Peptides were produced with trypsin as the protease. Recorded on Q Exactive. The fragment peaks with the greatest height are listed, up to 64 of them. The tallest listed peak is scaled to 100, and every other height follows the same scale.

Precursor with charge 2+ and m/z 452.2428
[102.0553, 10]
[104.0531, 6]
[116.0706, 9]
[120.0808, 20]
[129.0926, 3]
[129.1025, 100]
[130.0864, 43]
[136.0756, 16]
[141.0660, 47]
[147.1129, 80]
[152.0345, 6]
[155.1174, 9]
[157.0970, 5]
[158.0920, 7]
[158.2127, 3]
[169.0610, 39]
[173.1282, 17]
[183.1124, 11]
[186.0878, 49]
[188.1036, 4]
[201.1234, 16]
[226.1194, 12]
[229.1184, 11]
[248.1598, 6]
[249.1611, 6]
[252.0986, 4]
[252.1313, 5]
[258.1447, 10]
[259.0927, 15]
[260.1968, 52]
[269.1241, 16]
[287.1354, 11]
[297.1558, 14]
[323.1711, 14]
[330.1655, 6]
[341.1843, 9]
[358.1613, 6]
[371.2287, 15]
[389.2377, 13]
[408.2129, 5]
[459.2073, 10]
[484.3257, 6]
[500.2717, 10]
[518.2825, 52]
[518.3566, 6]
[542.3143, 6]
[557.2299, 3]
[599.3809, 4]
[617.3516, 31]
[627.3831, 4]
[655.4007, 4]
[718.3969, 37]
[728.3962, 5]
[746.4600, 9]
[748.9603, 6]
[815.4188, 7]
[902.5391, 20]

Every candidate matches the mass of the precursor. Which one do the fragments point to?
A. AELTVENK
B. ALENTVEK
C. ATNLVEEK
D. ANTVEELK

D, that is, ANTVEELK. Matched fragment ions of the b and y series: 1 for A, 1 for B, 3 for C and 8 for D.

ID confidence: confident
Matched peaks: y1 (147.11); y2 (260.20); y3 (389.24); y4 (518.28); y5 (617.35); y6 (718.40); b2 (186.09); b3 (287.14); y1-H2O (129.10); y1-NH3 (130.09); y3-H2O (371.23); y4-H2O (500.27); y7-NH3 (815.42); y7-NH3++ (408.21); b2-NH3 (169.06); b3-H2O (269.12); a2 (158.09); int(TV-CO) (173.13); int(TV-H2O) (183.11); int(TV) (201.12); int(VE) (229.12); int(EE) (259.09); int(TVE) (330.17); int(VEE) (358.16); int(TVEE) (459.21); imm(E) (102.06)